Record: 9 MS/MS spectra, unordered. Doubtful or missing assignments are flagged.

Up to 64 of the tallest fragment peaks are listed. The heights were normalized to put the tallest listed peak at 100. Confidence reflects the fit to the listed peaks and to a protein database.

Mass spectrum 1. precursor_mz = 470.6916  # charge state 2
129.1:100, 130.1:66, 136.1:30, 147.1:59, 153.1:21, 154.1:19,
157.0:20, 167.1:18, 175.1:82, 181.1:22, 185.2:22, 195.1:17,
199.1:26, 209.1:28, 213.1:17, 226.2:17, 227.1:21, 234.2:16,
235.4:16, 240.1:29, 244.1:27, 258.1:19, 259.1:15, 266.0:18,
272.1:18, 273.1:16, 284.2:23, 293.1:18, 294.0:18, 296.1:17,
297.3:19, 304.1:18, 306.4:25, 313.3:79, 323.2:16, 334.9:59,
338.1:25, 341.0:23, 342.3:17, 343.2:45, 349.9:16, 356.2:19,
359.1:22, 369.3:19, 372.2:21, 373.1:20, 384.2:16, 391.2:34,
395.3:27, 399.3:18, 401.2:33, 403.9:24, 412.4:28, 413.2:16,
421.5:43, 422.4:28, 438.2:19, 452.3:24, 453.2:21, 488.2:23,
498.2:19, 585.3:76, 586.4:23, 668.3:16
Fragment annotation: 175.1 is y1, 304.1 is y2, 401.2 is y3, 488.2 is y4, 585.3 is y5, 356.2 is b3, 258.1 is b3-H3PO4, 338.1 is b3-H2O, 227.1 is a2, 157.0 is b2-H3PO4 or y1-H2O, 668.3 is b7-H3PO4 or y6-H2O, 421.5 is p-H3PO4++, 586.4 is y5 isotope
Interpretation: S(ph)STPSPER [uncertain, 40%]; SS(ph)TPSPER [outside chance, 35%]; SST(ph)PSPER [outside chance, 25%]
The doubt is over which residue is modified.

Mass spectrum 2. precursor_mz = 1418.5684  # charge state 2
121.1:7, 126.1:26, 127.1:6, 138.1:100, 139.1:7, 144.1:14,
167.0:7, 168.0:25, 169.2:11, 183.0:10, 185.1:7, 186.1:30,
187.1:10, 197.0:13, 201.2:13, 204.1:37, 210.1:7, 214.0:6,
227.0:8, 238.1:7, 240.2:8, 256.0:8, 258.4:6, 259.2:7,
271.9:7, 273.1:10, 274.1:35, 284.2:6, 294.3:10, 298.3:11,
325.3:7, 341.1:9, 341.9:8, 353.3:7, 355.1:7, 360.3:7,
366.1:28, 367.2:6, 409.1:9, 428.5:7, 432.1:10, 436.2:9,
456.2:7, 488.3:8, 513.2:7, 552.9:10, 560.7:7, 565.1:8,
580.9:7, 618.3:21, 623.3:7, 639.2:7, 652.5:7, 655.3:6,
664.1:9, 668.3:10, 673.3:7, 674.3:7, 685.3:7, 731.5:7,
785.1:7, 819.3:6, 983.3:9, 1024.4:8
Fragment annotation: -
Interpretation: not identified

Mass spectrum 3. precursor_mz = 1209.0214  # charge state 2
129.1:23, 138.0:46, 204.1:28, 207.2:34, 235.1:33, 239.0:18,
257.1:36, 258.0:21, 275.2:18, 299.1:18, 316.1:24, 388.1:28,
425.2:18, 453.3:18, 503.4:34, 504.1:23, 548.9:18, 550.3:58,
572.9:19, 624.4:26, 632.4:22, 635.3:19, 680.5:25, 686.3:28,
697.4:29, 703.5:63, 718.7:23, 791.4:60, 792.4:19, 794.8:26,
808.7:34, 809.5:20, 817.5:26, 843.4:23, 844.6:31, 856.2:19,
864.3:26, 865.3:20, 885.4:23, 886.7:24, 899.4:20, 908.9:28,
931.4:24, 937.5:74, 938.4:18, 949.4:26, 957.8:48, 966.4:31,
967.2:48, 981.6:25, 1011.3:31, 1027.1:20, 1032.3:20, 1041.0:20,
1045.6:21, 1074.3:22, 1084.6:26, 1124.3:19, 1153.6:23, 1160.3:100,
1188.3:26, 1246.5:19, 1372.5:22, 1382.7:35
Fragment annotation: 275.2 is y2, 388.1 is y3, 503.4 is y4, 632.4 is y5, 703.5 is y6, 937.5 is y8, 817.5 is y14++, 1011.3 is y18++, 129.1 is y1-H2O, 257.1 is y2-H2O, 1045.6 is y19-H3PO4++, 299.1 is b3-H3PO4, 686.3 is b7-H3PO4, 899.4 is b9-H3PO4, 1382.7 is b13-H3PO4, 844.6 is b16-H3PO4++, 966.4 is b18-H3PO4++, 808.7 is y14-H2O++ or b15-H3PO4++, 1160.3 is p-H3PO4++, 938.4 is y8 isotope
Interpretation: TQS(ph)SGQDGRPQEEPHAEDLQK [uncertain, 40%]; T(ph)QSSGQDGRPQEEPHAEDLQK [uncertain, 40%]; TQSS(ph)GQDGRPQEEPHAEDLQK [outside chance, 20%]
The doubt is over which residue is modified.

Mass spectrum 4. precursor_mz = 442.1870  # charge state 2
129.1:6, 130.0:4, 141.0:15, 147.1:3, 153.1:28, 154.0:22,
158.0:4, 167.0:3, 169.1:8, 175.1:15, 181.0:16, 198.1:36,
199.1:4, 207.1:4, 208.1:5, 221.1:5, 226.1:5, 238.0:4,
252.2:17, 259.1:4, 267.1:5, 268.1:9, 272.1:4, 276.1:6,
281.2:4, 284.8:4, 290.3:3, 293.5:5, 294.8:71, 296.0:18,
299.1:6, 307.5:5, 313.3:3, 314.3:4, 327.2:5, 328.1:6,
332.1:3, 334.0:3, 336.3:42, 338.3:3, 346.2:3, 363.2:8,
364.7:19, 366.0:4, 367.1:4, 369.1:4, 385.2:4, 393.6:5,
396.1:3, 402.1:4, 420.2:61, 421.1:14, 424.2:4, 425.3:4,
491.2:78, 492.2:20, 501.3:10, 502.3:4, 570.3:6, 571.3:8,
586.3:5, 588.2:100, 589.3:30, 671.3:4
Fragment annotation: 175.1 is y1, 276.1 is y2, 363.2 is y3, 420.2 is y4, 491.2 is y5, 588.2 is y6, 294.8 is y6++, 296.0 is b3, 158.0 is y1-NH3, 259.1 is y2-NH3, 402.1 is y4-H2O, 570.3 is y6-H2O, 571.3 is y6-NH3, 671.3 is y7-H3PO4, 336.3 is y7-H3PO4++, 364.7 is y8-H3PO4++, 198.1 is b3-H3PO4, 268.1 is a3, 421.1 is y4 isotope, 492.2 is y5 isotope, 589.3 is y6 isotope
Interpretation: GGT(ph)PAGSTR [secure, 99%]

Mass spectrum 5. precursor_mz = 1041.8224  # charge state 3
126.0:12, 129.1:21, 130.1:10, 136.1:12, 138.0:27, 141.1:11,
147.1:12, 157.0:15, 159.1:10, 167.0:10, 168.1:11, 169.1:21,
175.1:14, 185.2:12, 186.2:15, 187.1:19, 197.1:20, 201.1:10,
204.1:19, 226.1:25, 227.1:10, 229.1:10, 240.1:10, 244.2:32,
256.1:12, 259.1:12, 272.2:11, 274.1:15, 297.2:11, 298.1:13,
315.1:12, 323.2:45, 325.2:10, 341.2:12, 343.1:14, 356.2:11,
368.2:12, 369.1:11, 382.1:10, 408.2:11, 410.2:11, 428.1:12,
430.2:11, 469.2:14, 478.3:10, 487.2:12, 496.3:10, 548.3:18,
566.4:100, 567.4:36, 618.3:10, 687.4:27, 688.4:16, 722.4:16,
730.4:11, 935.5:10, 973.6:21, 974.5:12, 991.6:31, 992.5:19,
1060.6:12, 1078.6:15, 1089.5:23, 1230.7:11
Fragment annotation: -
Interpretation: no peptide assigned

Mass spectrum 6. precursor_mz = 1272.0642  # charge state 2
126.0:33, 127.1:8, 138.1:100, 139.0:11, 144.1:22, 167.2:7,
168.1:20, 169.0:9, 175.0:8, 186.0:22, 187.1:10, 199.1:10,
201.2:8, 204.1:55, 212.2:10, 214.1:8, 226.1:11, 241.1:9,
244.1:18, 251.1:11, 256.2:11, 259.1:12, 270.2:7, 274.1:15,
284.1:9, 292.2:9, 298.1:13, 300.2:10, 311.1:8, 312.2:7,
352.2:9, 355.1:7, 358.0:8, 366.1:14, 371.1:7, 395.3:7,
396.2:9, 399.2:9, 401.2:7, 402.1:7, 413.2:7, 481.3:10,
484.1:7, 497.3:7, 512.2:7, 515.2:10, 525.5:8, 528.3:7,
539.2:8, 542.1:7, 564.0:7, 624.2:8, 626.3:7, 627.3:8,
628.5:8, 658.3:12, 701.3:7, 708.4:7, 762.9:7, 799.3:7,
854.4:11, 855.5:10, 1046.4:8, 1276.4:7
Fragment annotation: -
Interpretation: none found

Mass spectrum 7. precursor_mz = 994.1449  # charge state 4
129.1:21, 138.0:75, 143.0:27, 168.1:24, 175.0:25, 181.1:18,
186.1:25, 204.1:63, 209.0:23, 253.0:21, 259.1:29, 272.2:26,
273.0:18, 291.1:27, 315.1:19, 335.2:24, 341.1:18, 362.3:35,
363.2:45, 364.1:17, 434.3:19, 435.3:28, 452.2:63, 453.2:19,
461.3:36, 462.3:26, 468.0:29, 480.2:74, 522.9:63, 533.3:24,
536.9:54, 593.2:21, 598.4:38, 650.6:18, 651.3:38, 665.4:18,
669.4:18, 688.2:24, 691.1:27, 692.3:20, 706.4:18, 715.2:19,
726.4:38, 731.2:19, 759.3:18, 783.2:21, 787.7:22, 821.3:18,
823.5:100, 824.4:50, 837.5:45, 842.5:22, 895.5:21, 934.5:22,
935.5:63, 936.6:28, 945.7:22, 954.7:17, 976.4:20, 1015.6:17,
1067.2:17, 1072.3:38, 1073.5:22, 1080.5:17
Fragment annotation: -
Interpretation: not identified

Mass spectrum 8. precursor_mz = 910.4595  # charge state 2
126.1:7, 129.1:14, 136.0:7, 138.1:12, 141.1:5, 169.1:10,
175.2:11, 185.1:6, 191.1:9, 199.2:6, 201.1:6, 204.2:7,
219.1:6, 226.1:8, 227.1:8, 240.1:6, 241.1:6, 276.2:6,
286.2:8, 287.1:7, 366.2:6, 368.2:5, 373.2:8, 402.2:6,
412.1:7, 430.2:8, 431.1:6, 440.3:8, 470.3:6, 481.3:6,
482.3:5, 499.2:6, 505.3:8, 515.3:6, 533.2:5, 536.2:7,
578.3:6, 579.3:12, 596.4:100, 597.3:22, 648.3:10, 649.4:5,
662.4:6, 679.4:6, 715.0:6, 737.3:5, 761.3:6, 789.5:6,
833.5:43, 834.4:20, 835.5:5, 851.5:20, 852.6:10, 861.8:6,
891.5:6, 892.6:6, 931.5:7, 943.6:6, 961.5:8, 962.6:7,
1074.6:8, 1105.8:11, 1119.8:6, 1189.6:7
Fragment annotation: 175.2 is y1, 499.2 is y5, 596.4 is y6, 834.4 is y8, 931.5 is y9, 219.1 is b2, 276.2 is b3, 533.2 is b6, 648.3 is b7, 761.3 is b8, 579.3 is y6-NH3, 679.4 is y7-H3PO4, 833.5 is y9-H3PO4, 961.5 is y10-H3PO4, 1074.6 is y11-H3PO4, 1189.6 is y12-H3PO4, 201.1 is b2-H2O, 515.3 is b6-H2O, 191.1 is a2, 505.3 is a6, 597.3 is y6 isotope, 649.4 is b7 isotope, 835.5 is y8 isotope
Interpretation: AFGSGIDIKPGT(ph)PPIGGR [secure, 99%]

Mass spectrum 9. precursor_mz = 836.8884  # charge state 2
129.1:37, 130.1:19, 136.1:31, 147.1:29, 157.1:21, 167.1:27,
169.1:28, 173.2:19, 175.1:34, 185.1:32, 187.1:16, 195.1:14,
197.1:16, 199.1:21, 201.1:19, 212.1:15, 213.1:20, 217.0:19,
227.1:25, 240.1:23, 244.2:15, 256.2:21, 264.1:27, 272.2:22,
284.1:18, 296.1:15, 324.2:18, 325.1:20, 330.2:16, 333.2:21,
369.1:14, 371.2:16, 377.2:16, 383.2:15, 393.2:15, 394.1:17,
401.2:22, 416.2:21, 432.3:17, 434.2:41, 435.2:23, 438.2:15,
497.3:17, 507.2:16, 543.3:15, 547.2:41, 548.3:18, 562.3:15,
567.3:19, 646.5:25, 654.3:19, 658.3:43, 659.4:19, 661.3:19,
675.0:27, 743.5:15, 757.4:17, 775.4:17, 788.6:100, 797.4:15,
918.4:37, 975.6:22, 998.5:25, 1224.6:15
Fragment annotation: 147.1 is y1, 377.2 is y3, 434.2 is y4, 547.2 is y5, 646.5 is y6, 775.4 is y7, 975.6 is y9, 129.1 is y1-H2O, 416.2 is y4-H2O, 240.1 is b3-H3PO4, 197.1 is a2, 548.3 is y5 isotope
Interpretation: GS(ph)ISSGESIEVLGTEK [uncertain, 40%]; GSIS(ph)SGESIEVLGTEK [outside chance, 30%]; GSISS(ph)GESIEVLGTEK [outside chance, 25%]; GSISSGES(ph)IEVLGTEK [outside chance, 5%]
The doubt is over which residue is modified.

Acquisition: Source organism: Mus musculus. The data come from Orbitrap Fusion Lumos. Fragment masses are of low resolution, good to about 0.5 m/z.